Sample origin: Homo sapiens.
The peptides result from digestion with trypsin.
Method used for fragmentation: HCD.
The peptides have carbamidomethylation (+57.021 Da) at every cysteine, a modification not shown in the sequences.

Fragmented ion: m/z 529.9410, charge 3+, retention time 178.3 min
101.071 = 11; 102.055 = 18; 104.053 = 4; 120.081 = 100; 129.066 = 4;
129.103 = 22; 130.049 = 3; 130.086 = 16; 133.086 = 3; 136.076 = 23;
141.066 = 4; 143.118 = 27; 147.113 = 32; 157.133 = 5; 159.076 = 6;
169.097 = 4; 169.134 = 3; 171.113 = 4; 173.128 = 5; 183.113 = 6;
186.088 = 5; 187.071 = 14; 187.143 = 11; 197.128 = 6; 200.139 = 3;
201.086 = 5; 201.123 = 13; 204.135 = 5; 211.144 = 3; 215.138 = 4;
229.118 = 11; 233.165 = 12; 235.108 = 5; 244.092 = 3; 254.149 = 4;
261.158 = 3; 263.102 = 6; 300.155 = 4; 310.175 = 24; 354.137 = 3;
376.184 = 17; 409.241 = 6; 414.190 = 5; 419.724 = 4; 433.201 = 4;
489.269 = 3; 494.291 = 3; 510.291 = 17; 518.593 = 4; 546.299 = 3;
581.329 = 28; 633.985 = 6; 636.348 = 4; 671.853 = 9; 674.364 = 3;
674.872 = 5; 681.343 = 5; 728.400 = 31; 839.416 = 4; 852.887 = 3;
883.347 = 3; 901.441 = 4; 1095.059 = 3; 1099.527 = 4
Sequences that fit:
1) LDFLGEGQFATVYK [very high]
Modified residues: none | Explained intensity: 76% | Bond coverage: 10 of 13 | Protein: Cyclin-dependent kinase 7 (CDK7, P50613) | Residues: 15-28 | Residues whose order the peaks leave open: L1-D2, E6-Q8
Annotation: imm F = 120.081; y1 = 147.113; y6 = 728.400; y5 = 581.329; internal-LG-28 = 143.118; y2 = 310.175; imm Y = 136.076; y1-18 = 129.103; imm E = 102.055; y4 = 510.291; b3 = 376.184; y1-17 = 130.086; internal-GE = 187.071; a2 = 201.123; internal-FL-28 = 233.165; imm Q = 101.071; b2 = 229.118; internal-GE-28 = 159.076; internal-DF = 263.102; y3 = 409.241; internal-GQ = 186.088; internal-DF-28 = 235.108; internal-LG = 171.113; y10 = 1099.527; y7-18^2 = 419.724; internal-LGE = 300.155; y7-17 = 839.416; b5 = 546.299; b4 = 489.269; internal-FL = 261.158; internal-GEG = 244.092